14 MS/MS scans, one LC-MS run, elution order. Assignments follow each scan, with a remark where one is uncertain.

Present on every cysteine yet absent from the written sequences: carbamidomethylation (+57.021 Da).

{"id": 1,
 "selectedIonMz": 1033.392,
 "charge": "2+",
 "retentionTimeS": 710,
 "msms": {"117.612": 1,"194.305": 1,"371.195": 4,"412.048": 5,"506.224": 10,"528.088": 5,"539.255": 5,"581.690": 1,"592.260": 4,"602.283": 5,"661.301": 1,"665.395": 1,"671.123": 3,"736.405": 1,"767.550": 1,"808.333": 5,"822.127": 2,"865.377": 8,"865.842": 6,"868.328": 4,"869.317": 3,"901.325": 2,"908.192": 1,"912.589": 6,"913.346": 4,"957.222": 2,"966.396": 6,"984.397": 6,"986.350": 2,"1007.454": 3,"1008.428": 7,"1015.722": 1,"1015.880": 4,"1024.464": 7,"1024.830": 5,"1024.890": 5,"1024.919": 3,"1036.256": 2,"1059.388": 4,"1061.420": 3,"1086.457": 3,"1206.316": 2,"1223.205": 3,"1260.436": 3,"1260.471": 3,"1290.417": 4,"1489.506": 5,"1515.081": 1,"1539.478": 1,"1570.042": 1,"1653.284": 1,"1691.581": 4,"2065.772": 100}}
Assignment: EIQSGSSS[+79.9663]SDAEESSEDNK (prob. 0.35) / EIQSGSSSS[+79.9663]DAEESSEDNK (prob. 0.25) / EIQSGSS[+79.9663]SSDAEESSEDNK (prob. 0.25)
Positional isomers that this scan does not fully resolve.
Protein match: Transcriptional regulator ATRX (ATRX, P46100)
Position in protein: 1148-1166
Peak identities, taking the likeliest candidate:
2065.772 prec
1008.428 y9
984.397 prec-H3PO4(2+)
1024.890 prec-NH3(2+)
808.333 y7
602.283 b6
371.195 b3
592.260 y5

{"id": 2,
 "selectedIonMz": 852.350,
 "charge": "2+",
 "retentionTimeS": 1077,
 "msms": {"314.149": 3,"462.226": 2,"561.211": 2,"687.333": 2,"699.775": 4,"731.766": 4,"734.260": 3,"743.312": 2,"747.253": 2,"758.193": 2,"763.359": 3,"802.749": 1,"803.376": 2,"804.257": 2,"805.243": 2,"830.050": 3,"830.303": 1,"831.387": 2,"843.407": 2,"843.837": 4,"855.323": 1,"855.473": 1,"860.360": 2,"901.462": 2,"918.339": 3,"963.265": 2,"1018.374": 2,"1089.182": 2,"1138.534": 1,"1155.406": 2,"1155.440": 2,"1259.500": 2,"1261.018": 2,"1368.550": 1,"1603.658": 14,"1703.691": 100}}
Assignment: TSEENY[+79.9663]LTHSDTAR (prob. 0.75) / TSEENYLT[+79.9663]HSDTAR (prob. 0.10)
Positional isomers that this scan does not fully resolve.
Protein match: tRNA (adenine(37)-N6)-methyltransferase (TRMO, Q9BU70)
Position in protein: 226-239
Peak identities, taking the likeliest candidate:
1703.691 prec
843.837 prec-NH3(2+)
561.211 b5
1018.374 b8
462.226 y4
803.376 prec-H3PO4(2+)
1155.440 b9
804.257 b6
1368.550 y11-H2O

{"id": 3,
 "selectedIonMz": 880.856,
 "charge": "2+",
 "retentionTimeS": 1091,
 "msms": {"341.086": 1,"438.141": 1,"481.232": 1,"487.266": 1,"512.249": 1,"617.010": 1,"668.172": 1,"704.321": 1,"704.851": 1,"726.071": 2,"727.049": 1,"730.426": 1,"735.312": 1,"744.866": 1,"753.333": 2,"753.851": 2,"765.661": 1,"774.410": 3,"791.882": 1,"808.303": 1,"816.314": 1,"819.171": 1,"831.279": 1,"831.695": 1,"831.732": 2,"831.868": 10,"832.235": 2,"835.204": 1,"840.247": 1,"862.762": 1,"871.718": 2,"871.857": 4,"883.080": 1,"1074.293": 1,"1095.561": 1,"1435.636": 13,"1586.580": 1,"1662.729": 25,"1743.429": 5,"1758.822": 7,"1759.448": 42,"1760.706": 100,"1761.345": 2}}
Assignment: S[+79.9663]ASPY[+79.9663]PSHSLSSPQR (prob. 0.50) / SAS[+79.9663]PY[+79.9663]PSHSLSSPQR (prob. 0.35)
Positional isomers that this scan does not fully resolve.
Protein match: Zinc finger CCCH domain-containing protein 13 (ZC3H13, Q5T200)
Position in protein: 370-384
Peak identities, taking the likeliest candidate:
1760.706 prec
1435.636 y12
831.868 prec-H3PO4(2+)
871.857 prec-H2O(2+)
774.410 y7
753.333 y13-NH3(2+)
832.235 b7-H2O
1095.561 y10
487.266 y4
1586.580 b14

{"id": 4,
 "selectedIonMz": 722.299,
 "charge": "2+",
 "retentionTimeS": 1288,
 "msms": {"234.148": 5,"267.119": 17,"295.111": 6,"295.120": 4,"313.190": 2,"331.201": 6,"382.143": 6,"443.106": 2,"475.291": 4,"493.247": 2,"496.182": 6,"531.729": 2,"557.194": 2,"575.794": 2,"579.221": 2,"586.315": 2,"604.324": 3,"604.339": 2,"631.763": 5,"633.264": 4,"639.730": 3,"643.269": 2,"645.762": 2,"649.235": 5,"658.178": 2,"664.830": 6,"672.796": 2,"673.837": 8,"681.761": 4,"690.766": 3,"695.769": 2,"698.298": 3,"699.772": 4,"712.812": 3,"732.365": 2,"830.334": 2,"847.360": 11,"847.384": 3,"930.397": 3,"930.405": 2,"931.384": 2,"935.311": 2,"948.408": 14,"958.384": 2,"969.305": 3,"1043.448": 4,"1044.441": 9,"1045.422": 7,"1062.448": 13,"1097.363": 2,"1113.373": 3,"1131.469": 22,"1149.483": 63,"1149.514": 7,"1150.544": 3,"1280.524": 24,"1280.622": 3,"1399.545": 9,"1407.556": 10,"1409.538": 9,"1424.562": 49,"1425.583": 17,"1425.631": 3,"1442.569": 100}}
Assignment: YMSNTY[+79.9663]EQLSK (prob. 0.99)
Protein match: Ubiquitin carboxyl-terminal hydrolase 4 (USP4, Q13107)
Position in protein: 187-197
Peak identities:
1149.483 y9
1280.524 y10
1131.469 y9-H2O
267.119 a2
948.408 y7
1062.448 y8
847.360 y6
1044.441 y8-H2O
1045.422 y8-NH3
295.111 b2
496.182 b4
382.143 b3
234.148 y2
631.763 y10-H2O(2+)
475.291 y4
930.397 y7-H2O
969.305 b7
586.315 y5-H2O
579.221 b5-H2O
1097.363 b8
931.384 y7-NH3
531.729 y8(2+)
830.334 y6-NH3

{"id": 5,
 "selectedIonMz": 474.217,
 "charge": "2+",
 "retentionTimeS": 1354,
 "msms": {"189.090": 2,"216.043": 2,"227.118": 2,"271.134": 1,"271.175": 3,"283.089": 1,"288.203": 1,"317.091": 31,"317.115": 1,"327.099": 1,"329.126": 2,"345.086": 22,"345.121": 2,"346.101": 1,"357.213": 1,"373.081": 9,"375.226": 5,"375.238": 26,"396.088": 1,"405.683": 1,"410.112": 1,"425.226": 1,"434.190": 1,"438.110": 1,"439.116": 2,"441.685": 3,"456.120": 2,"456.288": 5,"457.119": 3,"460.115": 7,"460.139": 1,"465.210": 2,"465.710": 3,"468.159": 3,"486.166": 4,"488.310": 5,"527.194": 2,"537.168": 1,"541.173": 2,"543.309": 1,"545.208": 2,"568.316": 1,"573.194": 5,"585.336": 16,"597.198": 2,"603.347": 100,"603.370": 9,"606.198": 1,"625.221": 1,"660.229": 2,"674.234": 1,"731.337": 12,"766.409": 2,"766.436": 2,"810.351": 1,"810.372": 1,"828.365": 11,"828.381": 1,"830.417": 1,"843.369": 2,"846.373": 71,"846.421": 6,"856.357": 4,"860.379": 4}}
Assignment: TY[+79.9663]EVSLR (prob. 0.90)
Protein match: DNA damage-binding protein 1 (DDB1, Q16531)
Position in protein: 192-198
Peak identities:
603.347 y5
846.373 y6
317.091 a2
375.238 y3
345.086 b2
585.336 y5-H2O
828.365 y6-H2O
373.081 Y[+79.9663]E internal
573.194 b4
456.288 y4-H2O
465.710 prec-NH3(2+)
271.175 y2-NH3
456.120 b3-H2O
216.043 imm Y(ph)
660.229 b5
465.210 prec-H2O(2+)
288.203 y2
425.226 prec-H3PO4(2+)

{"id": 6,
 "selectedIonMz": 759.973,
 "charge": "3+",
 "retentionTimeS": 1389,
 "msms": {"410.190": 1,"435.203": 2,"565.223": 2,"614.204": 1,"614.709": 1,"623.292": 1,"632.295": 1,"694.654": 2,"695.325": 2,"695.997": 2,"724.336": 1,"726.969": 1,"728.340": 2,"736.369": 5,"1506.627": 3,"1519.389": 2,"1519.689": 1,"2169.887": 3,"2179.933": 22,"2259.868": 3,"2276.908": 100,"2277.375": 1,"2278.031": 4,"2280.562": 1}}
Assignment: KS[+79.9663]EAGHASS[+79.9663]PDSEVTSLCQK (prob. 0.30) / KSEAGHAS[+79.9663]S[+79.9663]PDSEVTSLCQK (prob. 0.20) / KS[+79.9663]EAGHAS[+79.9663]SPDSEVTSLCQK (prob. 0.05)
Positional isomers that this scan does not fully resolve.
Peak identities, taking the likeliest candidate:
736.369 y6
565.223 b11-H3PO4(2+)
435.203 y3
614.709 b11(2+) iso1
614.204 b11(2+)
632.295 y11(2+)
623.292 y11-H2O(2+)

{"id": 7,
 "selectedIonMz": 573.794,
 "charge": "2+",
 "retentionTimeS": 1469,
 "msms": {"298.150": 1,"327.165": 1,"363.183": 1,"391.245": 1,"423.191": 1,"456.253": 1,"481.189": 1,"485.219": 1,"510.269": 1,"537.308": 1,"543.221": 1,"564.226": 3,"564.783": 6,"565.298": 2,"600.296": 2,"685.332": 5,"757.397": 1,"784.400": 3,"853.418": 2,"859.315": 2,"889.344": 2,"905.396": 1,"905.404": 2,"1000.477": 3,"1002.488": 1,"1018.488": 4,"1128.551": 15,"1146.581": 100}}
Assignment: KLY[+79.9663]SLVSEK (prob. 0.99)
Protein match: Intraflagellar transport protein 81 homolog (IFT81, Q8WYA0)
Position in protein: 492-500
Peak identities:
1146.581 prec
685.332 b5
1018.488 y8
784.400 b6
1000.477 b8
853.418 b7-H2O
905.404 y7
485.219 b3

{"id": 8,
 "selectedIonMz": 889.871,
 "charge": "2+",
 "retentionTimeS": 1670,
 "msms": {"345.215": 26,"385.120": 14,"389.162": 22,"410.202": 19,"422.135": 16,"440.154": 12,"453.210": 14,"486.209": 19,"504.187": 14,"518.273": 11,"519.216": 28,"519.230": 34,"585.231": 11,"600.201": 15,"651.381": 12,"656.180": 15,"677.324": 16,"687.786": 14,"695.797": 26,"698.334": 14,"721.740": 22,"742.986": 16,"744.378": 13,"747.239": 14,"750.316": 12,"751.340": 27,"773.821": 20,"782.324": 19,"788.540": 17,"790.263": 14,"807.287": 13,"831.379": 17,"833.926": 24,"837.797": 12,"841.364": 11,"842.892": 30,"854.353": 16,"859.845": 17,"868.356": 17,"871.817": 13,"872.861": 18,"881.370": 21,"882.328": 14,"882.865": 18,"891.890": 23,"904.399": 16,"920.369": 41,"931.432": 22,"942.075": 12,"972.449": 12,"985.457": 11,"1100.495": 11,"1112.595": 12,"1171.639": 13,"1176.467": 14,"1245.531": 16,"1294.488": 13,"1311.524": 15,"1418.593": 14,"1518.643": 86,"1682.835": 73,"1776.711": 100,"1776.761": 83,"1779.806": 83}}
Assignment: EMQDVQGALQCY[+79.9663]TR (prob. 0.80) / EMQDVQGALQCYT[+79.9663]R (prob. 0.05)
Positional isomers that this scan does not fully resolve.
Protein match: UDP-N-acetylglucosamine--peptide N-acetylglucosaminyltransferase 110 kDa subunit (OGT, O15294)
Position in protein: 407-420
Peak identities, taking the likeliest candidate:
1518.643 y12
920.369 y6
695.797 y11(2+)
790.263 y5-NH3
807.287 y5
972.449 b9
1100.495 b10
585.231 b5-H2O

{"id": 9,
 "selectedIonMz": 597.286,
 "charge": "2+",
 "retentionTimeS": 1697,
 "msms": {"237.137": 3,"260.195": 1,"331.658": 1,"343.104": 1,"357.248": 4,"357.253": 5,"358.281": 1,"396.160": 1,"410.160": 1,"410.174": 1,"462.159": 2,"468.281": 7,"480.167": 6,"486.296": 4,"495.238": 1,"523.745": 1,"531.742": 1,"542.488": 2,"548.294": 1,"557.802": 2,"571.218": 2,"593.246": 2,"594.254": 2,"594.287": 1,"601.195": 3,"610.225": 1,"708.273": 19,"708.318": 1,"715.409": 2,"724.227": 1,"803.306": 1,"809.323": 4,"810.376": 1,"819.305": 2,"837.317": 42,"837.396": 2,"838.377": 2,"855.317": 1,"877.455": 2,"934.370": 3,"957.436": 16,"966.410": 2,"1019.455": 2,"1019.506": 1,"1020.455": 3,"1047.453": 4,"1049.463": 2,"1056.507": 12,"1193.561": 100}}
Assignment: HVY[+79.9663]LDEPIK (prob. 0.99)
Protein match: Sarcolemmal membrane-associated protein (SLMAP, Q14BN4)
Position in protein: 21-29
Peak identities:
1193.561 prec
837.317 b6
708.273 b5
957.436 y7
1056.507 y8
468.281 y4-H2O
480.167 b3
486.296 y4
1047.453 b8
357.248 y3
809.323 a6
934.370 b7
237.137 b2
462.159 b3-H2O
819.305 b6-H2O
571.218 VY[+79.9663]LD internal
593.246 b4
1019.455 a8
343.104 VY[+79.9663] internal
260.195 y2
410.160 b6-H2O(2+)
548.294 prec-H3PO4(2+)

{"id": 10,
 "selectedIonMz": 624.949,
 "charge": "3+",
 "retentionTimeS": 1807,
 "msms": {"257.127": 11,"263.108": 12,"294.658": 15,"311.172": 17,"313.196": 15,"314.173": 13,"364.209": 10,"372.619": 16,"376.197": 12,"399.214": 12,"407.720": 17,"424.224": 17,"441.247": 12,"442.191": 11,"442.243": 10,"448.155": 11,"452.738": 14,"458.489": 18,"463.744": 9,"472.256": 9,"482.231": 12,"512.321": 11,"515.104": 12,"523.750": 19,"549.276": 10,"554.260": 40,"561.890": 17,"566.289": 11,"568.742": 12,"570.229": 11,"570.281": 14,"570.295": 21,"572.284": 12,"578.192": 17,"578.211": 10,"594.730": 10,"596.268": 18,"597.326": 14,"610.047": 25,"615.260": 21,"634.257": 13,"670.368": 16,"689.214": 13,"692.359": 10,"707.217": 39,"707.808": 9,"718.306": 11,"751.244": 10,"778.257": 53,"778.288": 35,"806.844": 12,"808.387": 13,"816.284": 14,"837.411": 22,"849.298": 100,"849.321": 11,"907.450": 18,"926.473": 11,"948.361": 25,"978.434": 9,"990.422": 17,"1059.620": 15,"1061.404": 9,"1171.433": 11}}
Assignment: ELAQQVQQVAAEY[+79.9663]CR (prob. 0.90)
Protein match: Probable ATP-dependent RNA helicase DDX5 (DDX5, P17844)
Position in protein: 178-192
Peak identities:
849.298 y6
778.257 y5
707.217 y4
948.361 y7
570.295 b5
907.450 b8-H2O
424.224 b4-H2O
314.173 b3
689.214 y4-H2O
441.247 LAQQ internal
806.844 y13-H2O(2+)
707.808 y11-NH3(2+)

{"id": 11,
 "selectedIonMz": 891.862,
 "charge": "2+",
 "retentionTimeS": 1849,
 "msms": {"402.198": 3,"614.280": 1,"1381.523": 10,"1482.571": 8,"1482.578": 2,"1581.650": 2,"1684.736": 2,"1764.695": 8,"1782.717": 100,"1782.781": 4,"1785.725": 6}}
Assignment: NSVTPDMMEEMY[+79.9663]KK (prob. 0.90)
Protein match: Large ribosomal subunit protein uL18 (RPL5, P46777)
Position in protein: 229-242
Peak identities:
1782.717 prec
1381.523 y10
1482.571 y11
402.198 b4
1581.650 y12
614.280 b6

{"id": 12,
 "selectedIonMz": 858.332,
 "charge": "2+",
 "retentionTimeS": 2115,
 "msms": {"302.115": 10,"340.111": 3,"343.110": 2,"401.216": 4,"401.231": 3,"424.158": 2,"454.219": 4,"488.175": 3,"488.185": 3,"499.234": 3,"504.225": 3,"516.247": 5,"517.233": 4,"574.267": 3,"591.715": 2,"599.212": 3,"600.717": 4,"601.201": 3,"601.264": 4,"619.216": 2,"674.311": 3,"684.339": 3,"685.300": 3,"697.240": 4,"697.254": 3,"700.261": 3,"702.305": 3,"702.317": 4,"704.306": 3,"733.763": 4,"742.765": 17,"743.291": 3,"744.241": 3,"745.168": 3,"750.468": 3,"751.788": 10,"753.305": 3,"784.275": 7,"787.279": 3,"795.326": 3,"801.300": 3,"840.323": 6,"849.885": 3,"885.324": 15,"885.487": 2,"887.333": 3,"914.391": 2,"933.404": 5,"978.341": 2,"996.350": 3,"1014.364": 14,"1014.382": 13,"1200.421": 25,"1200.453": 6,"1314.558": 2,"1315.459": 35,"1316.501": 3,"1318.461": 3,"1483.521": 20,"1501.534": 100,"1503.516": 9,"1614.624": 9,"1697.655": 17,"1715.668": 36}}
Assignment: TIWDGEETSY[+79.9663]CFK (prob. 0.99)
Protein match: Homeobox protein SIX1 (SIX1, Q15475)
Position in protein: 120-132
Peak identities:
1501.534 y11
1715.668 prec
1315.459 y10
1200.421 y9
1483.521 y11-H2O
742.765 y11-NH3(2+)
885.324 y6
1014.364 y7
302.115 WD internal
1614.624 y12
784.275 y5
516.247 b4
600.717 y9(2+)
697.240 y4
401.216 b3
454.219 y3
488.175 WDGE internal
702.305 b6
674.311 a6
996.350 y7-H2O
591.715 y9-H2O(2+)
914.391 b8-H2O

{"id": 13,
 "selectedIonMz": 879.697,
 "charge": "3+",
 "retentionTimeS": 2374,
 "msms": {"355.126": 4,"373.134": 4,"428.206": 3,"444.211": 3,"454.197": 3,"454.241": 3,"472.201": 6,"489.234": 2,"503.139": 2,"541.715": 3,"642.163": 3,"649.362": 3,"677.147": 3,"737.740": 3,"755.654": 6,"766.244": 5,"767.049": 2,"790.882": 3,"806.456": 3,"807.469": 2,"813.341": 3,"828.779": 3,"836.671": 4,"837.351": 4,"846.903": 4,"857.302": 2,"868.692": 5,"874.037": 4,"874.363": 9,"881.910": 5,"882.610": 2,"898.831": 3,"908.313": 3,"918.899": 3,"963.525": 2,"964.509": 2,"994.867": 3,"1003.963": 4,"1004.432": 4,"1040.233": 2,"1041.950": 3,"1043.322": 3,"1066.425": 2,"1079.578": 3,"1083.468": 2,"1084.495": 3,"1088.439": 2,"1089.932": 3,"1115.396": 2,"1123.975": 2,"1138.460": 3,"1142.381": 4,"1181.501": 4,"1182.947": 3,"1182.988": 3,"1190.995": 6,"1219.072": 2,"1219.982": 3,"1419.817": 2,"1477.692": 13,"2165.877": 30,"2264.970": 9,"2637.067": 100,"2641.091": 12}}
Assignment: EAGDVCY[+79.9663]ADVY[+79.9663]RDGTGVVEFVR (prob. 0.90)
Protein match: Serine/arginine-rich splicing factor 1 (SRSF1, Q07955)
Position in protein: 143-164
Peak identities:
2637.067 prec
2165.877 y17
1477.692 y12
874.363 prec-NH3(3+) iso1
2264.970 y18
472.201 b5
881.910 y15(2+)
1181.501 y19-H2O(2+)
355.126 b4-H2O
874.037 prec-NH3(3+)
373.134 b4
1142.381 b10-H2O
454.197 b5-H2O
994.867 b17(2+)
1043.322 b9-H2O
908.313 b15-NH3(2+)
649.362 y5
828.779 b13-H2O(2+)
444.211 a5
857.302 b14-H2O(2+)
1123.975 y18-H2O(2+)
503.139 VCY[+79.9663] internal
963.525 y9

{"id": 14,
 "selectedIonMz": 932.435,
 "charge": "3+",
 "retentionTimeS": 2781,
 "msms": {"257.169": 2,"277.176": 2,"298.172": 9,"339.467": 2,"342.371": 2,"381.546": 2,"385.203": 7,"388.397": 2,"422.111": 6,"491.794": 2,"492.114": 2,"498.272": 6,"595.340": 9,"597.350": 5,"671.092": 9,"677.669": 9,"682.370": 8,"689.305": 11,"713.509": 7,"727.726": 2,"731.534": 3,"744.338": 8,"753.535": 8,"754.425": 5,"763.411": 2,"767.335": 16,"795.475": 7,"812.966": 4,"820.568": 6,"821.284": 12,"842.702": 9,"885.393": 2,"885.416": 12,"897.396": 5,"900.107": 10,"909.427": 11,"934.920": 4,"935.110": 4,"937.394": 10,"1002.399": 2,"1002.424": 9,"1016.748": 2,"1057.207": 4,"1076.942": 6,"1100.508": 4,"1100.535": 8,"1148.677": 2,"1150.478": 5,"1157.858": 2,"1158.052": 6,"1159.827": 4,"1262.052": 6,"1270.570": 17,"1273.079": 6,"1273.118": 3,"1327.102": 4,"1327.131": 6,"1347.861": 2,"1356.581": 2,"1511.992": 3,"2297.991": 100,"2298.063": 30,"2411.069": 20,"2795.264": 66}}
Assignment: AAIELPSLEVLS[+79.9663]DQEEDREQCGVK (prob. 0.85)
Protein match: Eukaryotic translation initiation factor 2-alpha kinase 1 (EIF2AK1, Q9BQI3)
Position in protein: 247-270
Peak identities:
2297.991 y19
2795.264 prec
2411.069 y20
1270.570 y21(2+)
689.305 y11(2+)
595.340 b6
682.370 b7
385.203 b4
795.475 b8
1262.052 y21-NH3(2+)
1100.508 y19-H3PO4(2+)
1327.102 y22(2+)

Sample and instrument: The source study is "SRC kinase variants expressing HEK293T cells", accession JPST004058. Taxon: Homo sapiens. Sample details: strain: HEK293T; material: cell lysate; extract: TiO2 phosphopeptide enrichment. Digestion: trypsin.